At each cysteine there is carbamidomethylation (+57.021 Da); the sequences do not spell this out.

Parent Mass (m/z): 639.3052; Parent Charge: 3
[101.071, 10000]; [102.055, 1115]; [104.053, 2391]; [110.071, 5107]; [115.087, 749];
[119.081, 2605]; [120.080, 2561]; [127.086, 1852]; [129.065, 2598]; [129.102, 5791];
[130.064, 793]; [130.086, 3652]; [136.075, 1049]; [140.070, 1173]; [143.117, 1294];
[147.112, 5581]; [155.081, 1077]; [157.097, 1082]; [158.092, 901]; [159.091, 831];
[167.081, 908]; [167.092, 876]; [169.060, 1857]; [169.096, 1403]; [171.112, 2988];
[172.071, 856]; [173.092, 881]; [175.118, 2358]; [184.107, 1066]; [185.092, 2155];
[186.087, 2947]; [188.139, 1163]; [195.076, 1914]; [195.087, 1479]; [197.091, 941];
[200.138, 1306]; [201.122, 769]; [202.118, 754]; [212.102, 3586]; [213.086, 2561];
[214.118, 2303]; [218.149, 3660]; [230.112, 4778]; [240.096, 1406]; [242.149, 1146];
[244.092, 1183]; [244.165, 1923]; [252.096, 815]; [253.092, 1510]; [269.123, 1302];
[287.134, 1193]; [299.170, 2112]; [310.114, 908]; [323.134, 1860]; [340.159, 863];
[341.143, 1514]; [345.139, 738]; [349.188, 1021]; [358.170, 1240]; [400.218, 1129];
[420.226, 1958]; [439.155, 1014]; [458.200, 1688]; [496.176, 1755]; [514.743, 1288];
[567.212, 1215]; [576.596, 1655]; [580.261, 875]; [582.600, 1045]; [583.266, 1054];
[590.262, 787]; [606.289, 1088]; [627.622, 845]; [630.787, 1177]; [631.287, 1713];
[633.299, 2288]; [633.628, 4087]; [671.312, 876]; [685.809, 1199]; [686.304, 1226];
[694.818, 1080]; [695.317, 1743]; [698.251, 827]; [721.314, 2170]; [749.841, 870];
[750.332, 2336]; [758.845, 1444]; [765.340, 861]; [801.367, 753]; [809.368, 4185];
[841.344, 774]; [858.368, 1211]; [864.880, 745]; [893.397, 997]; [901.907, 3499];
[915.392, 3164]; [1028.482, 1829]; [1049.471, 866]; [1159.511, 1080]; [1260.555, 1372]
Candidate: LGQTQQTMLGHDADAMAK
ID confidence: confident
Mods: none
Molecular formula: C78H130N24O28S2
Precursor error: +0.5 ppm
Cleavages seen: 16 of 17
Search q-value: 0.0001
Source protein: Transketolase (bma-tkt-1, A0A0K0IYT1)
Position in protein: 181-198
Organism: Brugia malayi
Observed mass: 1914.894 Da
Peaks accounted for:
ion	m/z
immonium Q	101.07
immonium M	104.05
immonium H	110.07
y1-H2O	129.10
y1-NH3	130.09
a2	143.12
y1	147.11
int(GQ-CO)	158.09
int(GH-CO)	167.09
b2	171.11
int(GQ)	186.09
int(GH)	195.09
y2-H2O	200.14
y2-NH3	201.12
int(QT-CO)	202.12
int(QT-H2O)	212.10
y2	218.15
int(QT)	230.11
int(HD)	253.09
int(GQT-H2O)	269.12
int(GQT)	287.13
b3	299.17
int(GHD)	310.11
int(QTQ-H2O)	340.16
y3	349.19
int(QTQ)	358.17
b4	400.22
y4	420.23
int(HDAD)	439.16
y9^2	458.20
y10^2	514.74
y11^2	580.26
y16^3	582.60
y6	606.29
y12^2	630.79
y12^2 isotope	631.29
prec-H2O^3	633.30
prec-NH3^3	633.63
y13-H2O^2	685.81
y13-NH3^2	686.30
y13^2	694.82
y13^2 isotope	695.32
y7	721.31
y14-H2O^2	749.84
y14-NH3^2	750.33
y14^2	758.85
y15^2	809.37
y8-NH3	841.34
y8	858.37
y16-NH3^2	864.88
y17-NH3^2	893.40
y17^2	901.91
y9	915.39
y10	1028.48
y11	1159.51
y12	1260.56

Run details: The origin of the sample is Brugia malayi. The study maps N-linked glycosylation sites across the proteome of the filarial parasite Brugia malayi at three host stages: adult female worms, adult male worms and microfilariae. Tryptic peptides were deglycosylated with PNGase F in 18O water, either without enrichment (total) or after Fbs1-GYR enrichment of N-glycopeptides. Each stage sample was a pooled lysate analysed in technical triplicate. The sample: material: whole worms; time: adult male; treatment: PNGase F deglycosylation in 18O water; extract: total tryptic peptides (no enrichment). Enzymatic digestion was performed using trypsin. The measurements were made on Q Exactive.